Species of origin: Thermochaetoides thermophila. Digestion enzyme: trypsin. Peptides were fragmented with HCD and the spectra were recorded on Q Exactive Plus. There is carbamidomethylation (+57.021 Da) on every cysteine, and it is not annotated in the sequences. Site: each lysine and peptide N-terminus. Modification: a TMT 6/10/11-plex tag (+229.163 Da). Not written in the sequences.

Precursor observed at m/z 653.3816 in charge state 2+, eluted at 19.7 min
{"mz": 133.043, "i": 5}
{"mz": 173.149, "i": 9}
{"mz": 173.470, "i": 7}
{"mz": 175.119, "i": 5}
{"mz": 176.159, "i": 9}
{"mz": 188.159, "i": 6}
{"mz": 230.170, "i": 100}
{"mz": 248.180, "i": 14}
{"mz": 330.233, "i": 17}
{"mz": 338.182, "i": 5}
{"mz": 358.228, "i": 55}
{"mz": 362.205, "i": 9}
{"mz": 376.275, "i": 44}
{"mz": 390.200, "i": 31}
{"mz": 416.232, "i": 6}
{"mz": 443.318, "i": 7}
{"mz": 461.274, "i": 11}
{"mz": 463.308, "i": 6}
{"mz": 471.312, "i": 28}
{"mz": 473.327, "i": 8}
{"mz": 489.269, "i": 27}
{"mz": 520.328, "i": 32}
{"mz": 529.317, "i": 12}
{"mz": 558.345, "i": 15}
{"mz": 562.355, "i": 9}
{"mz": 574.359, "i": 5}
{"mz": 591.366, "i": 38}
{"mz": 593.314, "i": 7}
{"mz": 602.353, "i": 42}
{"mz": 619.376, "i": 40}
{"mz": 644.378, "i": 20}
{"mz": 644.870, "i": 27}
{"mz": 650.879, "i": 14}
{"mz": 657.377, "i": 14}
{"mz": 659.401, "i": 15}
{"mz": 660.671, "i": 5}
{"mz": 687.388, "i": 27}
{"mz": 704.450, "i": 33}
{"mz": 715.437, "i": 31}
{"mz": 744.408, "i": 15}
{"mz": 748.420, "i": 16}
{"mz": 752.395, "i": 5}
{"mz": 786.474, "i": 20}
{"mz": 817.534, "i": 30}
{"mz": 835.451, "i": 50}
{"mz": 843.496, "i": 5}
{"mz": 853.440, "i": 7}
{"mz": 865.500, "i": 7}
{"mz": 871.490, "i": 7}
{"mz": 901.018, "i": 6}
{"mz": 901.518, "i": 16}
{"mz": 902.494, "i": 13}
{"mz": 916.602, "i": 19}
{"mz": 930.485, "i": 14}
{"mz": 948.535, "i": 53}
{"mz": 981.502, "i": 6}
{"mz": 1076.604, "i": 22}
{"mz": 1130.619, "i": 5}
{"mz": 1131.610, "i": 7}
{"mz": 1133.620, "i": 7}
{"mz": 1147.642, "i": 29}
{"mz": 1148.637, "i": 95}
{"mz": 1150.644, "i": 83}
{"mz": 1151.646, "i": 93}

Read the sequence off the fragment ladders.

From precursor m/z 653.3816 and charge 2+, the neutral mass comes to 1304.749 Da.

In the y series, reading runs from the C-terminus and begins at water plus a proton (19.018):
y1 376.275: +357.257 = K(+229.16)
y2 562.355: +186.080 = W
y3 619.376: +57.021 = G
y4 748.420: +129.044 = E
y5 835.451: +87.031 = S
y6 948.535: +113.084 = L/I
Taking the last y ion from MH+ leaves 357.22 = Q with the terminal +229.16

Beginning at a proton (1.007), read the b ions from the N-terminus:
b1 358.228: +357.221 = Q with the terminal +229.16
b2 471.312: +113.084 = L/I
b3 558.345: +87.033 = S
b4 687.388: +129.043 = E
b5 744.408: +57.020 = G
b6 930.485: +186.077 = W
From the end of the b ladder to the whole peptide (MH+, less water): 357.26 = K(+229.16)

Spectrum assigned to QLSEGWK (calc. 1304.749 Da). Telling L from I takes more than these masses.

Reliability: very high, 99%
Peak annotations:
ion	m/z
y1 +K	376.275
y2 +W	562.355
y3 +G	619.376
y4 +E	748.420
y5 +S	835.451
y6 +L	948.535
b1 +Q	358.228
b2 +L	471.312
b3 +S	558.345
b4 +E	687.388
b5 +G	744.408
b6 +W	930.485
y3-NH3	602.353
a1	330.233
a2	443.318
a6	902.494
parent-H2O^2	644.378
parent-NH3^2	644.870
tag ion	230.170
Likely interfering peptide: CVLLAGSK, 2+, precursor 653.40. Ions: y2 463.308, b2 489.269, y3 520.328, y4 591.366, y5 704.450, b4 715.437, b5 786.474, y6 817.534, b6 843.496, y7 916.602